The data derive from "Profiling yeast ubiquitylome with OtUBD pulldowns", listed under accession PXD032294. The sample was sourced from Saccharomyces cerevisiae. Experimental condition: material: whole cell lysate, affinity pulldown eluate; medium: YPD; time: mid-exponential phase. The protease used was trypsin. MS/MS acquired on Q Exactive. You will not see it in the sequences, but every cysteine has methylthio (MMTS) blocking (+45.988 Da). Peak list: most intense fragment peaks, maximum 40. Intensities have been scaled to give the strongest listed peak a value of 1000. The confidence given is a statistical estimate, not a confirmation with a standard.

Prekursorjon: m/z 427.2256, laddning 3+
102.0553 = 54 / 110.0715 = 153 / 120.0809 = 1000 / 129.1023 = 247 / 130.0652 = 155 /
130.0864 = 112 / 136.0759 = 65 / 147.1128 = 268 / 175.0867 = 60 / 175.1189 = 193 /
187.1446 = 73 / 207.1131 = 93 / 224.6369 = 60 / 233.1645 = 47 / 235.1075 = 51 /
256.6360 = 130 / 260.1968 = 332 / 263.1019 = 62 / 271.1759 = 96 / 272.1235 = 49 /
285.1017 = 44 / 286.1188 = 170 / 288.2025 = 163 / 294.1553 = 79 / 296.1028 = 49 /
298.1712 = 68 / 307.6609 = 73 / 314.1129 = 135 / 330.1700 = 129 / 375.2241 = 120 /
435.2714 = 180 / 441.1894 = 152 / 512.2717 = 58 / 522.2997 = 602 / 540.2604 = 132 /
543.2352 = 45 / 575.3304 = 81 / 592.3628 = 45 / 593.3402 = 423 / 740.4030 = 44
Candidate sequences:
- GVHM(+15.99)VFASFIR, near certain
Modifications: oxidation on M4
Formula: C59H90N16O14S
Precursor error: +0.5 ppm
Source protein: Pyruvate kinase 1 (CDC19, P00549)
Position in protein: 206-216
Organism: Saccharomyces cerevisiae
Measured neutral mass: 1278.655 Da
Specificity: one end was not made by the enzyme
Fragment annotation: y1 +R (175.1189); y2 +I (288.2025); y3 +F (435.2714); y4 +S (522.2997); y5 +A (593.3402); y6 +F (740.4030); b3 +GVH (294.1553); b4 +M(+15.99) (441.1894); b5 +V (540.2604); y2-NH3 (271.1759); y5-H2O (575.3304); a2 (129.1023); int SF-CO (207.1131); int SF (235.1075); int HM(+15.99) (285.1017); imm(H) (110.0715); imm(F) (120.0809)